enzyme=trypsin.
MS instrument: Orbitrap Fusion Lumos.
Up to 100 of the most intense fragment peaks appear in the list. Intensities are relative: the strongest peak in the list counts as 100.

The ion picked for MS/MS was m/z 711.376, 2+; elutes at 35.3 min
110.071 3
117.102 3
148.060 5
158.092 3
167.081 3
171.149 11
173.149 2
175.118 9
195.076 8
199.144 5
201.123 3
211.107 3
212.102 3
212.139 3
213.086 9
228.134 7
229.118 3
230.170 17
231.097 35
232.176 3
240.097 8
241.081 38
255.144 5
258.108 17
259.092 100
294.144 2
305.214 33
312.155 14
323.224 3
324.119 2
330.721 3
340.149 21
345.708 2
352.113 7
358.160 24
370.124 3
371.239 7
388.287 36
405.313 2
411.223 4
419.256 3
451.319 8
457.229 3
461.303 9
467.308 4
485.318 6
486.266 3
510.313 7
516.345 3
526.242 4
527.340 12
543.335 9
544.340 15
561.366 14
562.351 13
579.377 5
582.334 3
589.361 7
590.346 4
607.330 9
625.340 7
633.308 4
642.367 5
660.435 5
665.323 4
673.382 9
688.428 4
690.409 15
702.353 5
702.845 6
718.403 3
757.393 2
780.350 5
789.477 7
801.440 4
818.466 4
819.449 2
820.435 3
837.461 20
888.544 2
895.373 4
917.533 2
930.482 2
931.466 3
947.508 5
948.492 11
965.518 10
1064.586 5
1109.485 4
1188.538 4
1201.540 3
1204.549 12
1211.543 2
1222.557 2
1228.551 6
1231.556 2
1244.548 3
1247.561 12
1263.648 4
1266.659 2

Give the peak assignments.
148.060 [y1 +E] | 837.461 [y4 +K[TMTpro]EQ] | 965.518 [y5 +Q] | 1064.586 [y6 +V] | 582.334 [y7^2 +V] | 259.092 [b2 +EE] | 358.160 [b3 +V] | 457.229 [b4 +V] | 258.108 [y2-H2O] | 819.449 [y4-H2O] | 820.435 [y4-NH3] | 947.508 [y5-H2O] | 948.492 [y5-NH3] | 241.081 [b2-H2O] | 340.149 [b3-H2O] | 231.097 [a2] | 660.435 [internal VQK[TMTpro]] | 690.409 [internal QK[TMTpro]E] | 789.477 [internal VQK[TMTpro]E] | 818.466 [internal QK[TMTpro]EQ] | 305.214 [intact tag]

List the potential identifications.
- EEVVQK[TMTpro]EQE (confidence 95%)
- EEVVQEK[TMTpro]QE (confidence 5%)
Two adjacent residues could be the other way round.